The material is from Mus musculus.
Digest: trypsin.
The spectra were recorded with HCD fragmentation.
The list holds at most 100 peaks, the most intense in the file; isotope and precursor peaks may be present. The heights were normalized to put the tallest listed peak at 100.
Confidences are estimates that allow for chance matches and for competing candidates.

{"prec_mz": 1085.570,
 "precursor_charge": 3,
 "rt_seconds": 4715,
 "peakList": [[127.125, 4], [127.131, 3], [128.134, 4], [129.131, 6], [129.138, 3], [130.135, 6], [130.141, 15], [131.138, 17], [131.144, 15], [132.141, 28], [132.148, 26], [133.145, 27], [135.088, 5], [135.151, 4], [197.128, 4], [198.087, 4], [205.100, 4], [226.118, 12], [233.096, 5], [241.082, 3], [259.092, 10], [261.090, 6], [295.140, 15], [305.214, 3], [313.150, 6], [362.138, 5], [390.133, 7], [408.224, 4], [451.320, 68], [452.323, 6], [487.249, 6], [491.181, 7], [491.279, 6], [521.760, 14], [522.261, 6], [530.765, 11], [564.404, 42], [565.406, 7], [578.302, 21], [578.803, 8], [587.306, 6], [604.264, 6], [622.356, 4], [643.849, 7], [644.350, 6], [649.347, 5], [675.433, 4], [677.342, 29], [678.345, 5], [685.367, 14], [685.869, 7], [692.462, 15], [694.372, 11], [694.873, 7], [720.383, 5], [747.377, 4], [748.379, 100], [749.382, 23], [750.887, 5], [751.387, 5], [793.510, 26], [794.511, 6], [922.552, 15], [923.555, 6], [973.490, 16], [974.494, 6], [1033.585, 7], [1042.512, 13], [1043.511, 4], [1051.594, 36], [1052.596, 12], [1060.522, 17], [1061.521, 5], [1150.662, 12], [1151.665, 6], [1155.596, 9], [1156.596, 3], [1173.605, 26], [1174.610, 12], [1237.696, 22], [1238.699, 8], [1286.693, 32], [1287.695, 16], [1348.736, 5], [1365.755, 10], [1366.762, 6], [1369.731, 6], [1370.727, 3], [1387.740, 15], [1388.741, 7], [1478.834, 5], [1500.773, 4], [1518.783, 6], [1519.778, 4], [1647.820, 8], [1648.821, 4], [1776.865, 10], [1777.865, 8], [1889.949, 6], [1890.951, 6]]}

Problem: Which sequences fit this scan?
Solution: (+304.21)-GEGEAPQSLLTMEEIQSVEETQIK(+304.21)
Confidence in the match: 0.99
Could also be: n/a

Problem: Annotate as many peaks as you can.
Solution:
- tag reporter, 127.125
- tag reporter, 127.131
- tag reporter, 128.134
- tag reporter, 129.131
- tag reporter, 129.138
- tag reporter, 130.135
- tag reporter, 130.141
- tag reporter, 131.138
- tag reporter, 131.144
- tag reporter, 132.141
- tag reporter, 132.148
- tag reporter, 133.145
- tag reporter, 135.151
- int(TM-CO), 205.100
- int(PQ), 226.118
- int(TM), 233.096
- int(EE-H2O), 241.082
- int(EE), 259.092
- int(ME), 261.090
- int(PQS-H2O), 295.140
- intact tag, 305.214
- int(PQS), 313.150
- int(TME), 362.138
- int(MEE), 390.133
- y1, 451.320
- y1 M+1, 452.323
- int(TMEE), 491.181
- b2, 491.279
- y2, 564.404
- y2 M+1, 565.406
- a4, 649.347
- y3-NH3, 675.433
- b4, 677.342
- b4 M+1, 678.345
- y3, 692.462
- a5, 720.383
- b5, 748.379
- b5 M+1, 749.382
- y4, 793.510
- y4 M+1, 794.511
- y5, 922.552
- y5 M+1, 923.555
- b7, 973.490
- b7 M+1, 974.494
- y6-H2O, 1033.585
- b8-H2O, 1042.512
- b8-H2O M+1, 1043.511
- y6, 1051.594
- y6 M+1, 1052.596
- b8, 1060.522
- b8 M+1, 1061.521
- y7, 1150.662
- y7 M+1, 1151.665
- b9-H2O, 1155.596
- b9-H2O M+1, 1156.596
- b9, 1173.605
- b9 M+1, 1174.610
- y8, 1237.696
- y8 M+1, 1238.699
- b10, 1286.693
- b10 M+1, 1287.695
- y9-NH3, 1348.736
- y9, 1365.755
- y9 M+1, 1366.762
- b11-H2O, 1369.731
- b11-H2O M+1, 1370.727
- b11, 1387.740
- b11 M+1, 1388.741
- y10, 1478.834
- b12-H2O, 1500.773
- b12, 1518.783
- b12 M+1, 1519.778
- b13, 1647.820
- b13 M+1, 1648.821
- b14, 1776.865
- b14 M+1, 1777.865
- b15, 1889.949
- b15 M+1, 1890.951

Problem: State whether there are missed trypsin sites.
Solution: Zero.

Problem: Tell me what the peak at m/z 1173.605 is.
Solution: The peak at m/z 1173.605 is the ion b9, which here means the first 9 residues (GEGEAPQSL), charge 1+.